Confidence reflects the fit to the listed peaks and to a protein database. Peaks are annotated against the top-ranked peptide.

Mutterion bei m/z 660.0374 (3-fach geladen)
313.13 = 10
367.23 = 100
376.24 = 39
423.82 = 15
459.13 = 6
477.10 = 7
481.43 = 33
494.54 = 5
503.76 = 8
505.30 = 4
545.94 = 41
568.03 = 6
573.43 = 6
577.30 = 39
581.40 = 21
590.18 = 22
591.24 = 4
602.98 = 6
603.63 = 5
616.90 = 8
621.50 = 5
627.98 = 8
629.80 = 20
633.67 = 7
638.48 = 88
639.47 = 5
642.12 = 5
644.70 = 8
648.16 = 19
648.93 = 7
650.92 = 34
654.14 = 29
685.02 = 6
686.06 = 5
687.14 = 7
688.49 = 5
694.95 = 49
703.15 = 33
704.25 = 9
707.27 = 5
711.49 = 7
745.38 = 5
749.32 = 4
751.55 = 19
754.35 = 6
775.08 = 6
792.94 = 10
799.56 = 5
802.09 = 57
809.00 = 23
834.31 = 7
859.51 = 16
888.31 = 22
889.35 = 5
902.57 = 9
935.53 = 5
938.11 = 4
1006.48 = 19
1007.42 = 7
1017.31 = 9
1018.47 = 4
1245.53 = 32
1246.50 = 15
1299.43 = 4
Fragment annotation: 376.24 is y(1) +K[TMT6plex], 367.23 is y(2) 2+ +K[TMT6plex], 423.82 is y(3) 2+ +I, 481.43 is y(4) 2+ +D, 545.94 is y(5) 2+ +E, 581.40 is y(6) 2+ +A, 638.48 is y(7) 2+ +N, 694.95 is y(8) 2+ +L, 751.55 is y(9) 2+ +L, 809.00 is y(10) 2+ +D, 859.51 is y(11) 2+ +T, 477.10 is b(4), 590.18 is b(5) +L, 703.15 is b(6) +L, 888.31 is b(8) +NA, 1017.31 is b(9) +E, 1245.53 is b(11) +DI, 802.09 is b(12) 2+ +K[TMT6plex], 459.13 is b(4)-H2O, 792.94 is b(12)-H2O 2+, 629.80 is y(7)-NH3 2+ or y(7)-H2O 2+, 654.14 is precursor-H2O 3+, 591.24 is b(5) iso1, 704.25 is b(6) iso1, 889.35 is b(8) iso1, 1018.47 is b(9) iso1, 1246.50 is b(11) iso1
Peptide call: [Acetyl]-SMTDLLNAEDIK[TMT6plex]K[TMT6plex], confident, 99%
Calculated monoisotopic mass: 1977.0858 Da
Intensity explained: 70%
Cleavages seen: 11 of 12
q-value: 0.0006
Protein's organism: Homo sapiens
Neutral mass: 1977.090 Da

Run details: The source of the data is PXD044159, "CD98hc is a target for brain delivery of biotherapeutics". Source organism: Homo sapiens. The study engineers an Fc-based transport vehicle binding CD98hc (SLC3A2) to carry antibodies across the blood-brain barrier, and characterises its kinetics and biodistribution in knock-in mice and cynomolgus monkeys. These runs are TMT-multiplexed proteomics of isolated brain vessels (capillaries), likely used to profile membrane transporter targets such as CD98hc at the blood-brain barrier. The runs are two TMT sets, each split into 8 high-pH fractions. Digestion was done with trypsin. Spectra from Orbitrap Fusion, fragmentation method CID. Fragment m/z values are accurate only to about 0.5.